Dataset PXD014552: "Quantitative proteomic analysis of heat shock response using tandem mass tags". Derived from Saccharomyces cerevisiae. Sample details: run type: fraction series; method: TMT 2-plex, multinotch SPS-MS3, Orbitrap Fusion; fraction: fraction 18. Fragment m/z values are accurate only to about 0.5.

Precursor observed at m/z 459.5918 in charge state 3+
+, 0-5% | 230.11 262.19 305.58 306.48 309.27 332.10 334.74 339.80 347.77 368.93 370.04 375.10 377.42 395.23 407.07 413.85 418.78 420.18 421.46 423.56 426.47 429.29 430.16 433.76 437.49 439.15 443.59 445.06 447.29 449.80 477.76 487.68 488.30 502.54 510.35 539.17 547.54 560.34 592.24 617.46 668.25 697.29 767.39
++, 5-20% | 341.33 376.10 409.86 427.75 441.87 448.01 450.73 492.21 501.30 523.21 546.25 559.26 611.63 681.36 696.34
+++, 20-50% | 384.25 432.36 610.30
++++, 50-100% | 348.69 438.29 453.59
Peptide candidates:
1) [TMT6plex]-SLEHASM[Oxidation]K[TMT6plex] (99%)
Formula: C53[13C]8H103N13[15N]2O18S
Calculated mass: 1375.7535 Da
Protein: CTP synthase 2 (URA8, P38627)
Position in protein: 325-332
Protein's organism: Saccharomyces cerevisiae
Precursor neutral mass: 1375.754 Da
Order not fixed by the main ion series: S1-E3
Peak identities:
376.10 y1
523.21 y2
610.30 y3
681.36 y4
341.33 y4++
409.86 y5++
559.26 b3
696.34 b4
348.69 b4++
767.39 b5
384.25 b5++
427.75 b6++
501.30 b7++
592.24 y3-H2O
453.59 parent-H2O+++
560.34 b3 M+1
697.29 b4 M+1